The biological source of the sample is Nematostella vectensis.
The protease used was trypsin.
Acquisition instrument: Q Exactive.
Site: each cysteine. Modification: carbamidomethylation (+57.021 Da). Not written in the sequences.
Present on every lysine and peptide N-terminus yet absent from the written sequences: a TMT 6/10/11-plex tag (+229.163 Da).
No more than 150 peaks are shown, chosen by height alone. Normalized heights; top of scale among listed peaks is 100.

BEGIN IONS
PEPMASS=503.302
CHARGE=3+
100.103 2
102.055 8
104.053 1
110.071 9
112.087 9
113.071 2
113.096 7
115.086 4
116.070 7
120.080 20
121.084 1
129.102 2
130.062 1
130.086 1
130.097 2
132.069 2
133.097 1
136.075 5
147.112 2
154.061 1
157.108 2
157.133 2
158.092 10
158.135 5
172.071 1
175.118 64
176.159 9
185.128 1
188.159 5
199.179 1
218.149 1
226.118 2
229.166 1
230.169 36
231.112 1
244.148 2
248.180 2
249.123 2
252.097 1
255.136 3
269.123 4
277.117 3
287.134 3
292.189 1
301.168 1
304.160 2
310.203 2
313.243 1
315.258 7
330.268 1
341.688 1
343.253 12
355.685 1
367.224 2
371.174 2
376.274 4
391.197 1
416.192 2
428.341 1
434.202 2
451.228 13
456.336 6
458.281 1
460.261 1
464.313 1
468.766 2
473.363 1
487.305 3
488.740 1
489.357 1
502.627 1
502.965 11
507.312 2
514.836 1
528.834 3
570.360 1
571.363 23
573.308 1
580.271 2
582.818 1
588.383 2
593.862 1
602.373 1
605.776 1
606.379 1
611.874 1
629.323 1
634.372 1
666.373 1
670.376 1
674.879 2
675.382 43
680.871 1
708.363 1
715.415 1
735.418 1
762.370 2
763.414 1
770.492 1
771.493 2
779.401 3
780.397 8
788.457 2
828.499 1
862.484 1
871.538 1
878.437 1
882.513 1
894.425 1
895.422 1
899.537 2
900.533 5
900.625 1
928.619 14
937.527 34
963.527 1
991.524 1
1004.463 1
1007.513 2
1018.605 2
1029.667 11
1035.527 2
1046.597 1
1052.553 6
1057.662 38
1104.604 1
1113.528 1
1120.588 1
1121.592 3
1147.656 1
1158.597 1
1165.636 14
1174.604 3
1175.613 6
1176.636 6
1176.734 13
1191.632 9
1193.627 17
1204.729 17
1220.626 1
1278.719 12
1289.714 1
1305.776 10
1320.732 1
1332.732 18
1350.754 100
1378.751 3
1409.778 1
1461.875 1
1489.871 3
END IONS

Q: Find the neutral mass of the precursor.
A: Take the m/z, subtract 1.00728, multiply what remains by 3, and you get 1506.884 Da.

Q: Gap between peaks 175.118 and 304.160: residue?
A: Delta = 129.042; match: glutamate (E) (residue mass 129.043).

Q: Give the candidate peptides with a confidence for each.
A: LLDKEFER
Assignment confidence: confident
Not ruled out: n/a

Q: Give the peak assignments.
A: 102.055 immonium E; 112.087 immonium R-NH3; 120.080 immonium F; 121.084 immonium F+i; 157.108 y1-H2O; 158.092 y1-NH3; 175.118 y1; 226.118 y3^2; 230.169 intact tag; 287.134 y2-NH3; 304.160 y2; 315.258 a1; 343.253 b1; 428.341 a2; 434.202 y3-NH3; 451.228 y3; 456.336 b2; 460.261 y5-H2O^2; 571.363 b3; 580.271 y4; 593.862 b6-H2O^2; 634.372 int(KEF); 715.415 int(LDKE); 763.414 int(KEFE); 900.625 a4; 928.619 b4; 937.527 y5; 1029.667 a5; 1035.527 y6-NH3; 1052.553 y6; 1057.662 b5; 1165.636 y7; 1176.734 a6; 1204.729 b6

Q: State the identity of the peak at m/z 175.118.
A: At m/z 175.118 the ion is y1, which denotes the last residue (R), charge 1+.

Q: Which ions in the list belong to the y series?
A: y1, y2, y3, y4, y5, y6 and y7.

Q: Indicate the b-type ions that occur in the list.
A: b1, b2, b3, b4, b5 and b6.